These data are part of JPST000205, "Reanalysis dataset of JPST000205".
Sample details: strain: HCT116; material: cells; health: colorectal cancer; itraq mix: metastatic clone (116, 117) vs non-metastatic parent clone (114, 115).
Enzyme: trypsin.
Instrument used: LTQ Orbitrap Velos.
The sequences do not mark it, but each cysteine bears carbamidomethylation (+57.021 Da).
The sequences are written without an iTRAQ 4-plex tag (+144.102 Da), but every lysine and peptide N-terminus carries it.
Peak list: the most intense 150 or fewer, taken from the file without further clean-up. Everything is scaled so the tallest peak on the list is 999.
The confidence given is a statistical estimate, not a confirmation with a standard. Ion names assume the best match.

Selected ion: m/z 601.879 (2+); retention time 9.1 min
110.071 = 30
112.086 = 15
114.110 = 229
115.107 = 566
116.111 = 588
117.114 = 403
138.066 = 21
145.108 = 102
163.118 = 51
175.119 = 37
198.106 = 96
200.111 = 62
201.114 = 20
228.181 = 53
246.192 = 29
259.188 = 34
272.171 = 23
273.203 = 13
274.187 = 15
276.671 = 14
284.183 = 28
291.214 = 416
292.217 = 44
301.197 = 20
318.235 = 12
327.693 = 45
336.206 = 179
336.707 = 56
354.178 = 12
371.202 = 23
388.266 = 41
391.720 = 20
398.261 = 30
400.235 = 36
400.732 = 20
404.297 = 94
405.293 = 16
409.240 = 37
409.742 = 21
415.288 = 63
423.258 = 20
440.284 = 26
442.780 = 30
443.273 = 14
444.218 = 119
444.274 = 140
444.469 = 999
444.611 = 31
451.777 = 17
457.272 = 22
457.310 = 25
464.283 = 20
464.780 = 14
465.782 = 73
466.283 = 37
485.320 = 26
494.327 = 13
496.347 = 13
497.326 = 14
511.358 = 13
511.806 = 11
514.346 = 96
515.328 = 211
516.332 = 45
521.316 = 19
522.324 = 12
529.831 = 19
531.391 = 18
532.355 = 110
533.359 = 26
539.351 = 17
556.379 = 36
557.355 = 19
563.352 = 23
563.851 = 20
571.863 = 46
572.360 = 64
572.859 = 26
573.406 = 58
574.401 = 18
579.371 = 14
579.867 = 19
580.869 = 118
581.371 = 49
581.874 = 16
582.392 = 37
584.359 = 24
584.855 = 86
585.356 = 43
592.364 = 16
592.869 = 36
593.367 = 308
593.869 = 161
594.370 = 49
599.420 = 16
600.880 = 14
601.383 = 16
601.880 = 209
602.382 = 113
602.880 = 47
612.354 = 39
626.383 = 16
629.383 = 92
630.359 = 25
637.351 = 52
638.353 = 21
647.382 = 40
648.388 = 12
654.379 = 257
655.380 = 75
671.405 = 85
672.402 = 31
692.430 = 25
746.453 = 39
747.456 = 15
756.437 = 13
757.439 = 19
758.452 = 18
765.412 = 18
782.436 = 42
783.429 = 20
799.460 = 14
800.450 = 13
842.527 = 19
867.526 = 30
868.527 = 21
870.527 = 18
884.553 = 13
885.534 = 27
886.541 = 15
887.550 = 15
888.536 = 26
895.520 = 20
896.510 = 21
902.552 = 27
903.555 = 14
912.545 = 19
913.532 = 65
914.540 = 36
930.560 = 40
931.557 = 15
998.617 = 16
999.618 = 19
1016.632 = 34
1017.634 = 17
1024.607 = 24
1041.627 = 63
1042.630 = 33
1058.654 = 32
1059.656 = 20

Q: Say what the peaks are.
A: y1+ = 291.21; y2+ = 404.30; y3+ = 532.36; y4+ = 647.38; y5+ = 746.45; y6+ = 902.55; y6++ = 451.78; b2+ = 457.31; b3+ = 556.38; b4+ = 671.41; b4++ = 336.21; b5+ = 799.46; b5++ = 400.24; b6+ = 912.55; y1-H2O+ = 273.20; y1-NH3+ = 274.19; y3-H2O+ = 514.35; y3-NH3+ = 515.33; y4-NH3+ = 630.36; b2-NH3+ = 440.28; b3-NH3+ = 539.35; b4-NH3+ = 654.38; b4-NH3++ = 327.69; b5-NH3+ = 782.44; b5-NH3++ = 391.72; b6-NH3+ = 895.52; a6+ = 884.55; prec-NH3++ = 593.37; prec++ = 601.88; RVD internal = 371.20; imm(R-NH3) = 112.09; tag ion = 145.11; reporter = 114.11; reporter = 115.11; reporter = 116.11; reporter = 117.11; y1+ iso1 = 292.22; b4++ iso1 = 336.71; y3-NH3+ iso1 = 516.33; y3+ iso1 = 533.36; prec-NH3++ iso1 = 593.87; prec-NH3++ iso2 = 594.37; prec++ iso1 = 602.38; prec++ iso2 = 602.88; y4+ iso1 = 648.39; b4-NH3+ iso1 = 655.38; y5+ iso1 = 747.46; y6+ iso1 = 903.56

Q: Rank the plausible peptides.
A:
1) RRVDQLK, probability 0.99

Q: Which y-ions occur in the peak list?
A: y1, y2, y3, y4, y5 and y6.